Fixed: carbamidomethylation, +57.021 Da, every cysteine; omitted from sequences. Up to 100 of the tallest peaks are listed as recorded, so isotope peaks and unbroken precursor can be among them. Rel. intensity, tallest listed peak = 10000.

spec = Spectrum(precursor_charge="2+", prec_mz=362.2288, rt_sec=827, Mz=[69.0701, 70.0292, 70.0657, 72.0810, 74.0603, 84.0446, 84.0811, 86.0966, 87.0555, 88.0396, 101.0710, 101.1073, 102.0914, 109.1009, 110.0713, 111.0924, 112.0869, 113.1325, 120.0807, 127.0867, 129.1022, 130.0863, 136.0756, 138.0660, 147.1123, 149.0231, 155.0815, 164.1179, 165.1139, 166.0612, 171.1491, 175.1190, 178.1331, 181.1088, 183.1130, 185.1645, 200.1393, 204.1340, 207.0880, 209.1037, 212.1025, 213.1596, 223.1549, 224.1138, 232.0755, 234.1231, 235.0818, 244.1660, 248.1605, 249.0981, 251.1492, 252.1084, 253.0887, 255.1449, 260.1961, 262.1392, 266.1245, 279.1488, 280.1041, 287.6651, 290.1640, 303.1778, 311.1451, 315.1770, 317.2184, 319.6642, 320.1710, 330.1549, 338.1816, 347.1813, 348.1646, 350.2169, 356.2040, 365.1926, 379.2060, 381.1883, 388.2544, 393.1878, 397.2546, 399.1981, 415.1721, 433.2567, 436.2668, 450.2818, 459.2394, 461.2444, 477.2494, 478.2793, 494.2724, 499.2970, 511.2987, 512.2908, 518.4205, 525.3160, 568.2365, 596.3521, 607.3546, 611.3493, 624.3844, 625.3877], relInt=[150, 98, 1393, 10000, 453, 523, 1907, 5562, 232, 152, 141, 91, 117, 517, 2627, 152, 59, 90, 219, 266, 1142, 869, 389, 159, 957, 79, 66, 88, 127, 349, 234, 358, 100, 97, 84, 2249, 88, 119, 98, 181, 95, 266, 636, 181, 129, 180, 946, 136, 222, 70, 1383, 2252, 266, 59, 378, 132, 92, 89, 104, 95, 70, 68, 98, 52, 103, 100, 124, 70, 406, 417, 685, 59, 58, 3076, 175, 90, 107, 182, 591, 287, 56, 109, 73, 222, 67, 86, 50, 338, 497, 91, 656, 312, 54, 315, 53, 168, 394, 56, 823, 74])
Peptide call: VVHALGK 99%
Modifications: none | Theoretical neutral mass: 722.4439 Da | Error: -1.2 ppm | Cleavages seen: 6 of 6 | Source protein: LIM domain-containing protein (A0A3Q0KRT5) | Neutral mass: 722.443 Da | Residues the ladder does not order: none
What each peak is: imm V = 72.08, imm L/I = 86.10, imm H = 110.07, imm K-NH3 = 84.08, y1-H2O = 129.10, y1 = 147.11, y1-NH3 = 130.09, y6 = 624.38, y6-NH3 = 607.35, y5 = 525.32, a2 = 171.15, HA internal = 209.10, HALG internal = 379.21, y2 = 204.13, y4 = 388.25, y3 = 317.22, HA-CO internal = 181.11, imm K = 101.11, y6 13C = 625.39

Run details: Biological source: Schistosoma mansoni. The sample: material: male head; time: adult, 45 days after mouse infection; sex: male. For digestion, trypsin was used.